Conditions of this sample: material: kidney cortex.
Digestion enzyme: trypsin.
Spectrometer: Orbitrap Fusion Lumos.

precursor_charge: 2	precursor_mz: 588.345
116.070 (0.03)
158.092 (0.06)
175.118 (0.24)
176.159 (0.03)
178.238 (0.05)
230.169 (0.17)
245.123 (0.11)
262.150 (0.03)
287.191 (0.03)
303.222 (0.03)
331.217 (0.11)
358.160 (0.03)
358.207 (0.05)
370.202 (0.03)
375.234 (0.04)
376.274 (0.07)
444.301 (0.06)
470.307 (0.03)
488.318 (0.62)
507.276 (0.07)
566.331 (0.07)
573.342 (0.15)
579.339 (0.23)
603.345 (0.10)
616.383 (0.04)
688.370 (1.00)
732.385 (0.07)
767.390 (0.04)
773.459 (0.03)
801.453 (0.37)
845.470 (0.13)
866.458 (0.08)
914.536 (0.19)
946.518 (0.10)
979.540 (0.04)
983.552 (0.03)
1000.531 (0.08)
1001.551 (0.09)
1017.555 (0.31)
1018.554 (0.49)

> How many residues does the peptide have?
Peptide length = 8 residues.

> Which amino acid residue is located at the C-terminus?
Arginine, R.

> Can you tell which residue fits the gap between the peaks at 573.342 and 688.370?
Between the peaks lies a gap of 115.028, matching aspartate (D), for which the residue mass is 115.027.

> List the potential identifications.
[+229.1629]-TLEDILSR - confident

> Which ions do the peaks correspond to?
688.370 b4, 488.318 y4, 801.453 b5, 175.118 y1, 579.339 precursor-18^2, 914.536 b6, 230.169 cleaved tag, 573.342 b3, 845.470 y7, 245.123 y2-17, 331.217 b1, 603.345 y5, 732.385 y6, 444.301 b2, 158.092 y1-17, 358.207 y3-17, 375.234 y3, 262.150 y2, 983.552 b7-18, 303.222 a1, 358.160 int LED, 470.307 y4-18, 773.459 a5